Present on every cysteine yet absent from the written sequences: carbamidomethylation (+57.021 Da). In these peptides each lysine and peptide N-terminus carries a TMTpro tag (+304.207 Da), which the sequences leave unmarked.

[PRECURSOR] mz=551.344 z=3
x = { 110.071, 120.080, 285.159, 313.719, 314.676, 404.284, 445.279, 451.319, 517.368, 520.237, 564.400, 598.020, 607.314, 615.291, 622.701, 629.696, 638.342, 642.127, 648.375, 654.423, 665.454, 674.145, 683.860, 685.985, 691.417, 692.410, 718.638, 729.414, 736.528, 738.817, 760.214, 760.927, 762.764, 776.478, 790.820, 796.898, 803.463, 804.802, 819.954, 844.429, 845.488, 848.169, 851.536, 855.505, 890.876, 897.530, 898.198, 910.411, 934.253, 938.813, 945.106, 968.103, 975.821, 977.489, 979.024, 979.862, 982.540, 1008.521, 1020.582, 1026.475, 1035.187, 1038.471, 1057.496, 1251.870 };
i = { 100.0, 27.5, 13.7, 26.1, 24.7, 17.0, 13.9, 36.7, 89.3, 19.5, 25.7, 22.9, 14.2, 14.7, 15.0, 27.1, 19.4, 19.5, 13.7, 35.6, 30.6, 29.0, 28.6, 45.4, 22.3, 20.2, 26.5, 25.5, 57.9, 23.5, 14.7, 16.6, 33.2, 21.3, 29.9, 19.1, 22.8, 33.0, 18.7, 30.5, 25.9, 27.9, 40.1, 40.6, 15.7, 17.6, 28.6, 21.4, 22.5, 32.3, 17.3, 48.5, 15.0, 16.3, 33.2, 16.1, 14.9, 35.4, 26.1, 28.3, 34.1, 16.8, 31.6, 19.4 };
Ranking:
1) VLHFWTLK - very high, 99%
Formula: C69[13C]14H128N14[15N]4O16; Calculated monoisotopic mass: 1651.0107 Da; Intensity explained: 23%; From protein: Kalirin (KALRN, O60229); Organism: Homo sapiens
Interpreted peaks:
| m/z | ion |
|---|---|
| 110.071 | imm H |
| 120.080 | imm F |
| 404.284 | b1+ |
| 451.319 | y1+ |
| 517.368 | b2+ |
| 564.400 | y2+ |
| 654.423 | b3+ |
| 665.454 | y3+ |
| 851.536 | y4+ |

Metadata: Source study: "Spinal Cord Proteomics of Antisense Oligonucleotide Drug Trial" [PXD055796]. The sample was obtained from Homo sapiens. Proteolysis was carried out with trypsin. Spectra from Orbitrap Astral, fragmentation method HCD.